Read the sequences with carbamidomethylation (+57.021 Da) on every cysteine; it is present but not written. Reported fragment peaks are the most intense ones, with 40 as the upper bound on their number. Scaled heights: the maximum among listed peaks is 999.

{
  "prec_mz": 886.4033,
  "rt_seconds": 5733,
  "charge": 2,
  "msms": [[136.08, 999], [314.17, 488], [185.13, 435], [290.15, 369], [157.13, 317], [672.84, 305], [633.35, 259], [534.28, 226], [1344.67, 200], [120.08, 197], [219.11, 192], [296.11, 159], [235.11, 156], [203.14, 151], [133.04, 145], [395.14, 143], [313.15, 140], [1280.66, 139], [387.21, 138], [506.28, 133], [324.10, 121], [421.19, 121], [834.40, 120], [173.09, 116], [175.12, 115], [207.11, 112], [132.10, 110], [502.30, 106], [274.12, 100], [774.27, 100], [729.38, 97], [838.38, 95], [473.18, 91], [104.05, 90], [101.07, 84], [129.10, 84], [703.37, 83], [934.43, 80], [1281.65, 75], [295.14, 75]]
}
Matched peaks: immonium Q at 101.07 | immonium M at 104.05 | immonium F at 120.08 | y1 at 132.10 | immonium C(cam) at 133.04 | immonium Y at 136.08 | y2-H2O at 185.13 | y2 at 203.14 | b2 at 219.11 | int AAM at 274.12 | b3 at 290.15 | int PSQ-H2O at 295.14 | int PSQ at 313.15 | int AAML at 387.21 | int CYA at 395.14 | b4 at 421.19 | int PSQC at 473.18 | a5 at 506.28 | b5 at 534.28 | b6 at 633.35 | y7 at 838.38 | b9 at 934.43
Best match: FAAMLVGEDPSQCYAL (secure, 99%)
PTMs: only the fixed ones; Molecular formula: C78H118N18O25S2; Precursor mass error: -2.1 ppm; Explained intensity: 60%; Protein's organism: Marchantia polymorpha; Observed mass: 1770.792 Da; Cleavage: one end was not made by the enzyme; Residues whose order the peaks leave open: F1-A2, G7-D9, P10-Y14

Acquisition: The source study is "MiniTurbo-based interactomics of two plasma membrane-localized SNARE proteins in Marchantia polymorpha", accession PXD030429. The sample analysed here came from Marchantia polymorpha. The protease used was trypsin. Instrument and fragmentation method: Q Exactive, HCD.